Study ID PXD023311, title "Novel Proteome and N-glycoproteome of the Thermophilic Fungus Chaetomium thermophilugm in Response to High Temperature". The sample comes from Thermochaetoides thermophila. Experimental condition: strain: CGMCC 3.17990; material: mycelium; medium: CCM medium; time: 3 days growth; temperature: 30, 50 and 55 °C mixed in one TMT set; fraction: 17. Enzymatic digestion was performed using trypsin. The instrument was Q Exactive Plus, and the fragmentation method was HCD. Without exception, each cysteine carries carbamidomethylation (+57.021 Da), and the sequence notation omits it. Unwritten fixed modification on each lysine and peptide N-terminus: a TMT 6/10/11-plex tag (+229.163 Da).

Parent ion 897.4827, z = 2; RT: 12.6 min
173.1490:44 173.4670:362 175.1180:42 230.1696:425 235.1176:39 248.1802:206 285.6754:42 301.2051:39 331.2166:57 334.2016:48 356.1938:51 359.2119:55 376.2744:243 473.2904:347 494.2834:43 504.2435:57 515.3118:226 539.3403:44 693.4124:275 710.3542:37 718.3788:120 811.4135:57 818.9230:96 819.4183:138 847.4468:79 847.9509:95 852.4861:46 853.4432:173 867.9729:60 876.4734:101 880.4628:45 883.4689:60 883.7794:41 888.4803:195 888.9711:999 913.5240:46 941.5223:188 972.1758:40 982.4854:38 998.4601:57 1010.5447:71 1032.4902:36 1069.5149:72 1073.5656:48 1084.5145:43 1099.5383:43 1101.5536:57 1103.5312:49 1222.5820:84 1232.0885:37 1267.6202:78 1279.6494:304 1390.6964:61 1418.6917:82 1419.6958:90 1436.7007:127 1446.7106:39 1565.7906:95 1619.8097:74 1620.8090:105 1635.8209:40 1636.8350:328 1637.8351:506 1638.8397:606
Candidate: ERPLSECPGYK
Conf.: very high
Formula: C73[13C]8H130N18[15N]2O23S
Precursor mass error: -2.2 ppm
Intensity explained: 45%
Backbone bonds with an ion: 8 of 10
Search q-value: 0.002
Organism: Chaetomium thermophilum
Precursor neutral mass: 1792.951 Da
Order taken from the database: P3-L4, P8-G9
Interpreted peaks:
| m/z | ion |
|---|---|
| 230.1696 | whole tag |
| 331.2166 | a1 |
| 359.2119 | b1 |
| 376.2744 | y1 |
| 515.3118 | b2 |
| 539.3403 | y2 |
| 693.4124 | y4 |
| 718.3788 | y10++ |
| 853.4432 | y5 |
| 888.4803 | p-H2O++ |
| 888.9711 | p-NH3++ |
| 913.5240 | a6 |
| 941.5223 | b6 |
| 982.4854 | y6 |
| 1069.5149 | y7 |
| 1073.5656 | a7 |
| 1101.5536 | b7 |
| 1279.6494 | y9 |
| 1390.6964 | a10 |
| 1418.6917 | b10 |
| 1419.6958 | b10 isotope |